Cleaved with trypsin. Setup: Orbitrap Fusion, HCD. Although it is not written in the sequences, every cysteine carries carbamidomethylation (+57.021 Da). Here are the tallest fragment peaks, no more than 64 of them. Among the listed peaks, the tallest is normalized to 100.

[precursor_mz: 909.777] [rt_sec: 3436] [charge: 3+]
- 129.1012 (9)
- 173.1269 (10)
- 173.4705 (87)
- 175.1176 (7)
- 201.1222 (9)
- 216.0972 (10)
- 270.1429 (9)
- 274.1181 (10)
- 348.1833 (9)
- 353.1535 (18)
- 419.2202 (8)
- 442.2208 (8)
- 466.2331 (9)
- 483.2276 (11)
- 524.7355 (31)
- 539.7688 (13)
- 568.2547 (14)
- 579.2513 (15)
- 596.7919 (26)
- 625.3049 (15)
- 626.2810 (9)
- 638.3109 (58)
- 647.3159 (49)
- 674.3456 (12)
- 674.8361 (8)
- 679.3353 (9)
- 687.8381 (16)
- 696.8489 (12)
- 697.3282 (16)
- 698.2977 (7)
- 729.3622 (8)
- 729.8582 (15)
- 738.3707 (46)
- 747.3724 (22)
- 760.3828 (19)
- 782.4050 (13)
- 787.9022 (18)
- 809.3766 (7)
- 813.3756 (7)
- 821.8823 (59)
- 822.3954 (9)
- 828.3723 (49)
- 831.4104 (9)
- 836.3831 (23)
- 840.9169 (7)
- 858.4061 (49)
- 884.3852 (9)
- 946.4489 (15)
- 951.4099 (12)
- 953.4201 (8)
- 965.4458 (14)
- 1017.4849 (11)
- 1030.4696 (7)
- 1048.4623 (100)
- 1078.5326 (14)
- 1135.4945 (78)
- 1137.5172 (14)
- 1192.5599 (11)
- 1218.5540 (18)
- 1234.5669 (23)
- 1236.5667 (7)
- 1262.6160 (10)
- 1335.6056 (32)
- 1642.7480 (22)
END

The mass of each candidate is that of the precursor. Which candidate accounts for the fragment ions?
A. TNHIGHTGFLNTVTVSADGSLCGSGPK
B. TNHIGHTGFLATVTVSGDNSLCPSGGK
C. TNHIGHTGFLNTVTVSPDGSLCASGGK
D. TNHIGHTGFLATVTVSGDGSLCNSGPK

(C)
How many b and y ions does each candidate match? 17 for A, 9 for B, 22 for C and 7 for D.

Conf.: 0.99
Assigned peaks: y1-H2O+ at 129.10 | TV-CO internal at 173.13 | TV internal at 201.12 | b2+ at 216.10 | LC internal at 274.12 | y4+ at 348.18 | b3+ at 353.15 | y5+ at 419.22 | b4+ at 466.23 | b9++ at 483.23 | y11++ at 524.74 | b10++ at 539.77 | y12++ at 568.25 | y6+ at 579.25 | b11++ at 596.79 | b12-H2O++ at 638.31 | b12++ at 647.32 | b13-H2O++ at 687.84 | b13++ at 696.85 | b14-H2O++ at 738.37 | b14++ at 747.37 | b15-H2O++ at 787.90 | b16-H2O++ at 831.41 | y9+ at 836.38 | y19-H2O++ at 946.45 | y10+ at 951.41 | b9+ at 965.45 | y11+ at 1048.46 | b10+ at 1078.53 | y12+ at 1135.49 | b11+ at 1192.56 | y13+ at 1234.57 | y14+ at 1335.61